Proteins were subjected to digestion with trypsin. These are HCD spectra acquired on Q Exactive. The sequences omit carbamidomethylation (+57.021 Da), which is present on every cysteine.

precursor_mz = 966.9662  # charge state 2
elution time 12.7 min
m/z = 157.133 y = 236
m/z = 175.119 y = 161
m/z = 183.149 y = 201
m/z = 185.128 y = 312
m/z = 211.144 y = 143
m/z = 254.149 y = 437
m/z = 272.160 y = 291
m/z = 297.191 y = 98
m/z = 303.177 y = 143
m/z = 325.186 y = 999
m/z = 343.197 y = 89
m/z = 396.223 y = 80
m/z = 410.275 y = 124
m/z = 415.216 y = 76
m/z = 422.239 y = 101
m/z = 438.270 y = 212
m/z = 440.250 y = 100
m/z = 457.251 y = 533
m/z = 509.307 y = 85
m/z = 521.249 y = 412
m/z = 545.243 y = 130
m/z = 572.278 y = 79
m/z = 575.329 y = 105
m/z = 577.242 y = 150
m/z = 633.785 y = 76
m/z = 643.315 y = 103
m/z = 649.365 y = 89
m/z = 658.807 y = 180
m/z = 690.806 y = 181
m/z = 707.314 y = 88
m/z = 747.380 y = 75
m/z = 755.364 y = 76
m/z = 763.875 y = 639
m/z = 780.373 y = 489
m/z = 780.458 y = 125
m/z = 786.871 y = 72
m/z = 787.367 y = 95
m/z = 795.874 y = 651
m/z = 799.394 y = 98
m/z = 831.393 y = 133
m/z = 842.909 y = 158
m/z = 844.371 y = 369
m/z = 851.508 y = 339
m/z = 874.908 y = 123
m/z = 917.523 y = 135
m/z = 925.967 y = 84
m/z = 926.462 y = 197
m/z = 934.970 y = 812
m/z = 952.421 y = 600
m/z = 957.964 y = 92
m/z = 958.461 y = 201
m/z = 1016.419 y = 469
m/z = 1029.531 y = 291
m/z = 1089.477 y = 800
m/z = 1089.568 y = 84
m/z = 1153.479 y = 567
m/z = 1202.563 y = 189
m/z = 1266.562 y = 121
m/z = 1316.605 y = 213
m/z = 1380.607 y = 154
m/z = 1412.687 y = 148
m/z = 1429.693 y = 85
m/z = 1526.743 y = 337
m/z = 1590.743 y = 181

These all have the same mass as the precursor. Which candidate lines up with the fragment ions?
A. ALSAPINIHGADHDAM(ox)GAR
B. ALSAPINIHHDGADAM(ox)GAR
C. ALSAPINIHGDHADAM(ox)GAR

The answer is ALSAPINIHGDHADAM(ox)GAR, option C.

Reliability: near certain, 99%
Labelled peaks: 175.119 -> y1 +R; 303.177 -> y3 +GA; 521.249 -> y5 +AM(ox); 707.314 -> y7 +AD; 844.371 -> y8 +H; 1016.419 -> y10 +GD; 1153.479 -> y11 +H; 577.242 -> y11++; 1266.562 -> y12 +I; 633.785 -> y12++; 1380.607 -> y13 +N; 690.806 -> y13++; 1590.743 -> y15 +PI; 795.874 -> y15++; 831.393 -> y16++ +A; 874.908 -> y17++ +S; 185.128 -> b2 +AL; 272.160 -> b3 +S; 343.197 -> b4 +A; 440.250 -> b5 +P; 780.458 -> b8 +INI; 917.523 -> b9 +H; 1089.568 -> b11 +GD; 1412.687 -> b14 +HAD; 457.251 -> y5-CH4SO; 572.278 -> y6-CH4SO; 643.315 -> y7-CH4SO; 780.373 -> y8-CH4SO; 952.421 -> y10-CH4SO; 1089.477 -> y11-CH4SO; 545.243 -> y11-CH4SO++; 1202.563 -> y12-CH4SO; 1316.605 -> y13-CH4SO; 658.807 -> y13-CH4SO++; 1429.693 -> y14-CH4SO; 1526.743 -> y15-CH4SO; 763.875 -> y15-CH4SO++; 786.871 -> y15-H2O++; 787.367 -> y15-NH3++; 799.394 -> y16-CH4SO++; 842.909 -> y17-CH4SO++; 254.149 -> b3-H2O; 325.186 -> b4-H2O; 422.239 -> b5-H2O; 649.365 -> b7-H2O; 157.133 -> a2; 934.970 -> parent-CH4SO++; 957.964 -> parent-H2O++; 958.461 -> parent-NH3++; 183.149 -> int(PI-CO); 211.144 -> int(PI); 396.223 -> int(APIN); 438.270 -> int(PINI); 575.329 -> int(PINIH)